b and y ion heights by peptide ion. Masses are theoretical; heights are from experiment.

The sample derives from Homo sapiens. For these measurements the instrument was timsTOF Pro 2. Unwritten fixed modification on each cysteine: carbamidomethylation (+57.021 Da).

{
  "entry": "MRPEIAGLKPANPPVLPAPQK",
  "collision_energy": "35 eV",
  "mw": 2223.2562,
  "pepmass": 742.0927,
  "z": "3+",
  "ms2": [[372.224,789,"y3"],[473.790,547,"y9^2"],[514.244,657,"b4"],[530.811,626,"y10^2"],[540.314,626,"y5"],[547.313,862,"b10^2"],[582.832,694,"b11^2"],[614.856,694,"y12^2"],[627.328,410,"b5"],[653.398,352,"y6"],[688.379,489,"b13^2"],[736.906,720,"b14^2"],[755.387,331,"b7"],[842.982,999,"b16^2"],[849.519,725,"y8"],[868.471,794,"b8"],[927.027,384,"b18^2"],[946.572,352,"y9"],[996.566,468,"b9"],[1164.656,337,"b11"],[1228.705,331,"y12"],[1278.699,300,"b12"]]
}

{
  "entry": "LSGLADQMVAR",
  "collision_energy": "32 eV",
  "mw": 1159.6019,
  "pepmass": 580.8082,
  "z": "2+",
  "ms2": [[246.156,320,"y2"],[345.224,234,"y3"],[371.229,201,"b4"],[442.266,147,"b5"],[476.265,244,"y4"],[557.293,400,"b6"],[604.324,303,"y5"],[719.350,737,"y6"],[790.388,999,"y7"],[903.472,296,"y8"],[960.493,240,"y9"],[1047.525,314,"y10"]]
}

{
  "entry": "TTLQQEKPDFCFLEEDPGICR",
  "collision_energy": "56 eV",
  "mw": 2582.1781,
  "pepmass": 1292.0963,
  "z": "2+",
  "ms2": [[572.304,376,"b5"],[602.308,999,"y5"],[701.346,921,"b6"],[829.441,631,"b7"],[1041.521,808,"b9"],[1088.504,283,"y9"]]
}

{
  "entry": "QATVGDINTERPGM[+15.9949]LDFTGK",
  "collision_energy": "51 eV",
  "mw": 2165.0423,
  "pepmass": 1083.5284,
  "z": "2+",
  "ms2": [[567.277,765,"y5"],[572.267,843,"b6"],[680.361,398,"y6"],[900.442,999,"b9"],[1185.586,398,"b11"]]
}

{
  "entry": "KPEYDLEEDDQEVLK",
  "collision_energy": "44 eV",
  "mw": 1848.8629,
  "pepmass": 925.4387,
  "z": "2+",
  "ms2": [[488.308,999,"y4"],[518.261,909,"b4"],[616.366,789,"y5"],[633.288,859,"b5"],[746.372,729,"b6"],[875.415,420,"b7"],[975.463,559,"y8"],[1217.590,569,"y10"],[1362.570,969,"b11"],[1491.612,210,"b12"],[1495.680,519,"y12"]]
}

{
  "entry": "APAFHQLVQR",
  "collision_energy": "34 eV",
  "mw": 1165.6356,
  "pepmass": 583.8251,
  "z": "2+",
  "ms2": [[402.246,999,"y3"],[515.330,641,"y4"],[643.389,257,"y5"],[780.448,904,"y6"],[927.516,547,"y7"],[998.553,594,"y8"]]
}

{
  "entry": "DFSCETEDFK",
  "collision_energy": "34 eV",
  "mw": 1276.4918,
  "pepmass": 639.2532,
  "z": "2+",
  "ms2": [[294.181,637,"y2"],[409.208,586,"y3"],[538.251,280,"y4"],[639.298,749,"y5"],[768.341,194,"y6"],[869.298,551,"b7"],[928.372,693,"y7"],[1015.404,999,"y8"]]
}

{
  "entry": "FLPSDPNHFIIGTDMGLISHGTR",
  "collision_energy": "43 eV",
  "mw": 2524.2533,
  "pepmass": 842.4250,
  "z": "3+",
  "ms2": [[470.247,999,"y4"],[557.279,396,"y5"],[622.806,778,"y12^2"],[783.447,134,"y7"],[840.469,704,"y8"],[843.403,530,"b15^2"],[908.426,429,"b8"],[971.509,67,"y9"],[983.502,905,"y18^2"],[1055.495,355,"b9"],[1084.531,503,"y20^2"],[1125.554,342,"b21^2"],[1133.058,623,"y21^2"],[1187.584,322,"y11"],[1244.605,148,"y12"]]
}

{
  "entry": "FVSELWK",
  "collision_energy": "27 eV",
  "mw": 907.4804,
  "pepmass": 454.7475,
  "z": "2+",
  "ms2": [[247.144,116,"b2"],[333.192,109,"y2"],[334.176,11,"b3"],[446.276,237,"y3"],[463.219,45,"b4"],[575.319,82,"y4"],[576.303,37,"b5"],[662.351,999,"y5"],[761.419,375,"y6"],[762.382,43,"b6"]]
}

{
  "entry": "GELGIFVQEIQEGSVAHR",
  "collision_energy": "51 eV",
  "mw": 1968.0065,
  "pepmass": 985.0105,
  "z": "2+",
  "ms2": [[357.177,626,"b4"],[470.261,898,"b5"],[569.315,596,"y5"],[755.379,575,"y7"],[844.456,999,"b8"],[996.522,605,"y9"],[1253.623,596,"y11"],[1499.760,212,"y13"]]
}

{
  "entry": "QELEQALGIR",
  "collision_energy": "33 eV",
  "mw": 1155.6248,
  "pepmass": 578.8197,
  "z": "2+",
  "ms2": [[258.108,400,"b2"],[345.224,407,"y3"],[458.309,410,"y4"],[529.346,397,"y5"],[657.404,999,"y6"],[786.447,154,"y7"],[899.531,317,"y8"],[1028.573,195,"y9"]]
}

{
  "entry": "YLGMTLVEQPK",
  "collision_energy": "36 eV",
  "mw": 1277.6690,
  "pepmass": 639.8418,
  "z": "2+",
  "ms2": [[244.166,521,"y2"],[334.176,678,"b3"],[372.224,882,"y3"],[501.267,331,"y4"],[600.335,779,"y5"],[713.419,999,"y6"],[814.467,200,"y7"],[945.507,307,"y8"],[1002.529,439,"y9"],[1115.613,585,"y10"]]
}

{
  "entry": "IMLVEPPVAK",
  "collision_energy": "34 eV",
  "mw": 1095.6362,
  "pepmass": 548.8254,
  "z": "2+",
  "ms2": [[245.132,616,"b2"],[414.271,507,"y4"],[511.324,852,"y5"],[640.366,502,"y6"],[739.435,511,"y7"],[852.519,999,"y8"],[983.559,289,"y9"]]
}